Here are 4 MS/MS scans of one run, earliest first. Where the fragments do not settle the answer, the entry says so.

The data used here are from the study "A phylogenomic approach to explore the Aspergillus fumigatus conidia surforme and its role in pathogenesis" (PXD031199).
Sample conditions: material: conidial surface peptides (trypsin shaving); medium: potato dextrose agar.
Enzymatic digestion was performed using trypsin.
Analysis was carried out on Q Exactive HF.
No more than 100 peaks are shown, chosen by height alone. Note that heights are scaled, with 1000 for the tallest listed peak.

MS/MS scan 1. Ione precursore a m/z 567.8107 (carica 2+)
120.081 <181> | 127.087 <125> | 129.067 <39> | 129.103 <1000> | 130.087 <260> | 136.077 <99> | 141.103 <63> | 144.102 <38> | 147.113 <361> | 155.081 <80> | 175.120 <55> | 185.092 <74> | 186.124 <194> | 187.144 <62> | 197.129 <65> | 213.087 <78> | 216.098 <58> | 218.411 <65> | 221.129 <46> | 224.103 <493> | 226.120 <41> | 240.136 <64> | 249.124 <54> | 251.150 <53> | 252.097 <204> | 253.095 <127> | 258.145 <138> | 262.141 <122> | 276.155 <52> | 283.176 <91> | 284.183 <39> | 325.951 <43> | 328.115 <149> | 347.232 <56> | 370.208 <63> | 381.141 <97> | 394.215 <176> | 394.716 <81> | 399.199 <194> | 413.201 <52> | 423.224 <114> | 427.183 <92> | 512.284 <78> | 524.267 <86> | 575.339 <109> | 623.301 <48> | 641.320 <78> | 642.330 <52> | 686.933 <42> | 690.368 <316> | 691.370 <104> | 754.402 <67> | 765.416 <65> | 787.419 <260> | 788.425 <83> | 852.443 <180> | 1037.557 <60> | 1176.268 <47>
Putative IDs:
- PGKSGALTFEK (99%)
Peaks accounted for: 147.113 -> y1 | 276.155 -> y2 | 423.224 -> y3 | 524.267 -> y4 | 765.416 -> y7 | 852.443 -> y8 | 1037.557 -> y10 | 155.081 -> b2 | 283.176 -> b3 | 370.208 -> b4 | 129.103 -> y1-H2O | 130.087 -> y1-NH3 | 258.145 -> y2-H2O | 127.087 -> a2 | 216.098 -> int. SGA | 120.081 -> F immonium | 284.183 -> b3 13C

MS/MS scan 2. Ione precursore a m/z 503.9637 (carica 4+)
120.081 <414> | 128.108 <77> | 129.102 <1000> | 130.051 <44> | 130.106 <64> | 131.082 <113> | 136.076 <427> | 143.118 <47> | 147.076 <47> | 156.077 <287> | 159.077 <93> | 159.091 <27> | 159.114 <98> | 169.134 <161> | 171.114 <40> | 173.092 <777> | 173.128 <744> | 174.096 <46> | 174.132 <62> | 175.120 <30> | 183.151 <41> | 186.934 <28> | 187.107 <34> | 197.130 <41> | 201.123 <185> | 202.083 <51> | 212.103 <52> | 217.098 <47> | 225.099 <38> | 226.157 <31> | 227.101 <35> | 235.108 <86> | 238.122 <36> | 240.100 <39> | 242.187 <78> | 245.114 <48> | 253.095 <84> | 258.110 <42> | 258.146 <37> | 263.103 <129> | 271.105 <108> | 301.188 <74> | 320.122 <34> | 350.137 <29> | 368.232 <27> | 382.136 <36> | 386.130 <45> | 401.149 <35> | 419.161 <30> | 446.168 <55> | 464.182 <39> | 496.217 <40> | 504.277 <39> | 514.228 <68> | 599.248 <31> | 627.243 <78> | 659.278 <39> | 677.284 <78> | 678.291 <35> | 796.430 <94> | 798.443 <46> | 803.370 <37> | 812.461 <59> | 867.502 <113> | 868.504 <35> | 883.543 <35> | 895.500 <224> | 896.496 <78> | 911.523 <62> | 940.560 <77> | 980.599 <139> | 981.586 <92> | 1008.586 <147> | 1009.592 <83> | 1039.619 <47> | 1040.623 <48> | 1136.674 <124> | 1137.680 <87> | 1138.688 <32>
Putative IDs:
- FDSNYASAVEDHYKDDH (99%)
Peaks accounted for: 156.077 -> y1 | 271.105 -> y2 | 386.130 -> y3 | 514.228 -> y4 | 677.284 -> y5 | 263.103 -> b2 | 350.137 -> b3 | 464.182 -> b4 | 627.243 -> b5 | 253.095 -> y2-H2O | 496.217 -> y4-H2O | 659.278 -> y5-H2O | 446.168 -> b4-H2O | 235.108 -> a2 | 599.248 -> a5 | 258.146 -> int. SAV | 382.136 -> int. EDH | 120.081 -> F immonium | 136.076 -> Y immonium | 678.291 -> y5 13C

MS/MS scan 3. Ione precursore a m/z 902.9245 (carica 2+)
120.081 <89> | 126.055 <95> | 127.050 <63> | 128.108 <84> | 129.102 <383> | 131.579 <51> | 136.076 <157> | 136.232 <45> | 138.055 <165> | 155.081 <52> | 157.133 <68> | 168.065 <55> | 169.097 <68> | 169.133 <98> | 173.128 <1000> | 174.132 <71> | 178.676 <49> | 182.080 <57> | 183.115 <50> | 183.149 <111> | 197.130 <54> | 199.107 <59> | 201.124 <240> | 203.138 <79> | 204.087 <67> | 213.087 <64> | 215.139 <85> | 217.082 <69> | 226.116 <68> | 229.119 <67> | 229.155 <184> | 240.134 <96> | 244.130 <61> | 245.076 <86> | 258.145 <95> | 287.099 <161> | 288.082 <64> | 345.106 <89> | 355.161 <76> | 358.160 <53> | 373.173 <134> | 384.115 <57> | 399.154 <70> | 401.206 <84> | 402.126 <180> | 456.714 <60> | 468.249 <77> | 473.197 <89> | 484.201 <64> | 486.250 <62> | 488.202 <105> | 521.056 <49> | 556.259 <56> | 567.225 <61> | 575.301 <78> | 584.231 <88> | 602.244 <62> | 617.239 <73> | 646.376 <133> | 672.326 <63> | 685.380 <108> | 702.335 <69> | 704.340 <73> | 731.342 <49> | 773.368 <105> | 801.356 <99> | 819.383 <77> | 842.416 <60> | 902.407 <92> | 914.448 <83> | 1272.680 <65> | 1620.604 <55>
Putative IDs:
- SIGGGDDVTALDEKDELA (90%)
Peaks accounted for: 203.138 -> y2 | 575.301 -> y5 | 704.340 -> y6 | 819.383 -> y7 | 201.124 -> b2 | 258.145 -> b3 | 602.244 -> b7 | 801.356 -> y7-H2O | 914.448 -> y8-H2O | 183.115 -> b2-H2O | 240.134 -> b3-H2O | 584.231 -> b7-H2O | 173.128 -> a2 | 287.099 -> int. GGGD | 288.082 -> int. GDD | 345.106 -> int. GGDD | 355.161 -> int. DEK-H2O | 358.160 -> int. LDE | 373.173 -> int. DEK | 401.206 -> int. TALD | 174.132 -> a2 13C

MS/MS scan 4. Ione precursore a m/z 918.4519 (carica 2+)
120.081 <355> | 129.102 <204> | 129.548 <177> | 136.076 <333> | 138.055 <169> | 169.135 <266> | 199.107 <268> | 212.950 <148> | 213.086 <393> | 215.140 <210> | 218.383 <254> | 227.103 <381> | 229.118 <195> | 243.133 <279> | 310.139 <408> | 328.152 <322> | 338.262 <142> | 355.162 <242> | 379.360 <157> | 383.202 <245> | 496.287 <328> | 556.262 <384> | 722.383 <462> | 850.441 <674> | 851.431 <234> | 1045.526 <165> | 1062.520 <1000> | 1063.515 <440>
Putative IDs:
- RPELPEQPDPETLDLS (75%)
- anything else (25%)
Peaks accounted for: 383.202 -> b3 | 496.287 -> b4 | 722.383 -> b6 | 850.441 -> b7 | 1062.520 -> b9 | 310.139 -> int. PDP | 328.152 -> int. PET | 355.162 -> int. PEQ | 556.262 -> int. PETLD | 1063.515 -> b9 13C